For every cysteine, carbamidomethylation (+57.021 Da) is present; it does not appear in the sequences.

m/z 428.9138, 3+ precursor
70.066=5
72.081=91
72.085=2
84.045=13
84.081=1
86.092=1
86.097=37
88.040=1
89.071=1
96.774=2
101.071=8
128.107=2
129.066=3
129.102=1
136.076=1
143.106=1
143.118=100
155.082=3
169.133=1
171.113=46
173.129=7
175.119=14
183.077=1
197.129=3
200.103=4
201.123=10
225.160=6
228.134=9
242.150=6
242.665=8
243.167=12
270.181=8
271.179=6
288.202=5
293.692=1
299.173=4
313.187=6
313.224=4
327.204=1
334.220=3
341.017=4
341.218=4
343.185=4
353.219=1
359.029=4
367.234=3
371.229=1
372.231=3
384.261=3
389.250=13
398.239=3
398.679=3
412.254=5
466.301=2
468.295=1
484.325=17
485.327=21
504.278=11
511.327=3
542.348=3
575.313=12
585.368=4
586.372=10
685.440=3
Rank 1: AVVAGLAQADTLR, probability 0.99
Mods: none; Calculated mass: 1283.7197 Da; Cleavages seen: 10 of 12; Residues whose order the peaks leave open: A1-V2, A7-Q8
Fragment ions: 72.081 V immonium | 84.045 Q-NH3 immonium | 86.097 L/I immonium | 88.040 D immonium | 101.071 Q immonium | 129.066 internal AG | 143.118 a2 | 171.113 b2 | 175.119 y1 | 200.103 internal AQ | 228.134 internal VAG | 242.150 internal AGL | 270.181 b3 | 271.179 y2-NH3 | 288.202 y2 | 313.187 internal LAQ | 313.224 a4 | 327.204 internal VVAG | 341.218 b4 | 343.185 y6-H2O^2 | 389.250 y3 | 398.239 b5 | 504.278 y4 | 511.327 b6 | 575.313 y5

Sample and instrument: Species listed for the study: Escherichia coli and Bacillus subtilis subsp. subtilis 6051-HGW. Experimental condition: strain: K12; material: cells; medium: M9 minimal medium with glucose; treatment: glucose-2-13C labeling; dose: 0% 13C2 glucose (natural abundance). The digest was prepared with trypsin. Fragmentation by HCD; spectra measured on Q Exactive Plus.